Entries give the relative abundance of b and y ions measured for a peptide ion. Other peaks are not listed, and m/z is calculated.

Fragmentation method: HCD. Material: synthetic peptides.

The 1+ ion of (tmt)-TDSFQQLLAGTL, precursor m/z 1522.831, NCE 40
• 331.22 → 21 "b1+"
• 446.24 → 100 "b2+"
• 533.28 → 55 "b3+"
• 680.35 → 42 "b4+"
• 808.40 → 59 "b5+"
• 936.46 → 48 "b6+"
• 1049.55 → 9 "b7+"

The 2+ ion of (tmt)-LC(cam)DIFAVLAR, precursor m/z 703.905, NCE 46
• 175.12 → 64 "y1+"
• 246.16 → 10 "y2+"
• 343.25 → 17 "b1+"
• 359.24 → 8 "y3+"
• 458.31 → 5 "y4+"
• 503.28 → 10 "b2+"
• 529.35 → 6 "y5+"
• 618.31 → 100 "b3+"
• 676.41 → 6 "y6+"
• 731.40 → 50 "b4+"
• 789.50 → 24 "y7+"
• 878.46 → 34 "b5+"
• 904.53 → 4 "y8+"
• 949.50 → 21 "b6+"
• 1048.57 → 3 "b7+"
• 1064.56 → 4 "y9+"

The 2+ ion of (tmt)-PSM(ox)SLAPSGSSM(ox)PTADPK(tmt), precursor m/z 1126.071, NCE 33
• 376.28 → 3 "y1+"
• 414.26 → 1 "b2+"
• 473.33 → 100 "y2+"
• 561.29 → 1 "b3+"
• 588.36 → 3 "y3+"
• 648.32 → 1 "b4+"
• 659.39 → 2 "y4+"
• 761.41 → 4 "b5+"
• 832.44 → 10 "b6+"
• 857.49 → 3 "y6+"
• 1419.70 → 2 "y12+"
• 1778.81 → 2 "b16+"

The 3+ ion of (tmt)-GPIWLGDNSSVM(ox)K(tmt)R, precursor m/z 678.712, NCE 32
• 175.12 → 36 "y1+"
• 266.69 → 10 "y2++"
• 287.19 → 56 "b1+"
• 340.21 → 2 "y3++"
• 384.24 → 3 "b2+"
• 433.26 → 3 "y5++"
• 476.78 → 4 "y6++"
• 497.33 → 37 "b3+"
• 533.80 → 100 "y7++"
• 591.31 → 3 "y8++"
• 619.82 → 10 "y9++"
• 676.36 → 8 "y10++"
• 683.41 → 41 "b4+"
• 769.40 → 6 "y11++"
• 796.49 → 15 "b5+"
• 853.51 → 5 "b6+"
• 874.47 → 7 "y13++"
• 930.51 → 6 "b13++"
• 968.54 → 38 "b7+"
• 1238.64 → 2 "y9+"

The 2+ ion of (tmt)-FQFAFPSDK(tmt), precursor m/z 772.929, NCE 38
• 338.20 → 1 "y4++"
• 376.28 → 80 "y1+"
• 377.24 → 44 "b1+"
• 491.30 → 11 "y2+"
• 505.30 → 55 "b2+"
• 578.33 → 8 "y3+"
• 652.37 → 42 "b3+"
• 675.39 → 100 "y4+"
• 723.40 → 62 "b4+"
• 822.46 → 25 "y5+"
• 870.47 → 41 "b5+"
• 893.49 → 16 "y6+"
• 1040.56 → 8 "y7+"
• 1054.56 → 1 "b7+"
• 1168.62 → 5 "y8+"
• 1169.58 → 7 "b8+"